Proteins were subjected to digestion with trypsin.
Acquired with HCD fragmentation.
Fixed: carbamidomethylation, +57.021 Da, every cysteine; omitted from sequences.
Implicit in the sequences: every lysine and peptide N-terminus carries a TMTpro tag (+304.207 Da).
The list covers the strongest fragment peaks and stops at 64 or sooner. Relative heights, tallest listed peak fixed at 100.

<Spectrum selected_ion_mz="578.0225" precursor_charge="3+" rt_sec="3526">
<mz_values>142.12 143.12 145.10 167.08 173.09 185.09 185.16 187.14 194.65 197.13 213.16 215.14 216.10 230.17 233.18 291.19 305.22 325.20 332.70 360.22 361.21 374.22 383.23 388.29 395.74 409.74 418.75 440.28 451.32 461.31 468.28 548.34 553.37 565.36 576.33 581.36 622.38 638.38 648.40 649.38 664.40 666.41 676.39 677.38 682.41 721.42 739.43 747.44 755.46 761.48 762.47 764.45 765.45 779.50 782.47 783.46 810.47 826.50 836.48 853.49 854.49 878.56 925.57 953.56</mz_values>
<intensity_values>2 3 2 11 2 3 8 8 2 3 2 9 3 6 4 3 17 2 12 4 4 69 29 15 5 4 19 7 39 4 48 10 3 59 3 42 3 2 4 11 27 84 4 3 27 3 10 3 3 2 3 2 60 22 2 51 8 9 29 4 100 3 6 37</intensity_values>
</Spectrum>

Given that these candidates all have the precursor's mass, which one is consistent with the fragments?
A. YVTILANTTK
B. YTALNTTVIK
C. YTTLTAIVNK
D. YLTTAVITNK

D, i.e. YLTTAVITNK. The matched b and y ions number 2 for A, 2 for B, 4 for C and 11 for D.

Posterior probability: 99%
Peaks accounted for: 451.32 y1 | 565.36 y2 | 666.41 y3 | 779.50 y4 | 878.56 y5 | 468.28 b1 | 581.36 b2 | 682.41 b3 | 783.46 b4 | 854.49 b5 | 953.56 b6 | 548.34 y2-NH3 | 648.40 y3-H2O | 649.38 y3-NH3 | 325.20 y3-NH3++ | 761.48 y4-H2O | 762.47 y4-NH3 | 664.40 b3-H2O | 765.45 b4-H2O | 836.48 b5-H2O | 440.28 a1 | 553.37 a2 | 755.46 a4 | 826.50 a5 | 925.57 a6 | 145.10 int TA-CO | 173.09 int TA | 185.16 int VI-CO | 187.14 int LT-CO | 197.13 int LT-H2O | 213.16 int VI | 215.14 int LT | 216.10 int TN | 305.22 intact tag